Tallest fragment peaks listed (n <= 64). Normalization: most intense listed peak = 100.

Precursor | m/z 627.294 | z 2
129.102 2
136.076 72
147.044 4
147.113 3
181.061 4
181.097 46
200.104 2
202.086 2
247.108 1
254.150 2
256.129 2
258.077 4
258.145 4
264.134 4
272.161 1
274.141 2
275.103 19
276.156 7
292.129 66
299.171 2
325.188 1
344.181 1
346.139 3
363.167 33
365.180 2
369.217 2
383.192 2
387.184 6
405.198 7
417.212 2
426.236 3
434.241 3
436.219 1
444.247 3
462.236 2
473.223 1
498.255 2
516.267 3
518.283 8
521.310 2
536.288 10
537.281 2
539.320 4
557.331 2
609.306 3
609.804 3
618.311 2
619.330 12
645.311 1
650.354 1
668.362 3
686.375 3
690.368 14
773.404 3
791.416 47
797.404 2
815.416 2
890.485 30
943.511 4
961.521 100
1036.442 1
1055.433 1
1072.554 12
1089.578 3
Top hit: AQPC(+57.02)EVSTYAK
Confidence in the match: 70%
Other candidates: none of these (30%)
Ions assigned: 129.102 (y1-H2O), 136.076 (imm Y), 147.113 (y1), 200.104 (b2), 650.354 (y6-H2O), 668.362 (y6), 797.404 (y7), 1036.442 (b9)

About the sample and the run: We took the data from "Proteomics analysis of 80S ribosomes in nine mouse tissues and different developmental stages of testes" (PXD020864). Sample source (organism): Mus musculus. Protease for the digest: trypsin. The peptide ions were fragmented by HCD; the mass spectrometer was Orbitrap Fusion Lumos.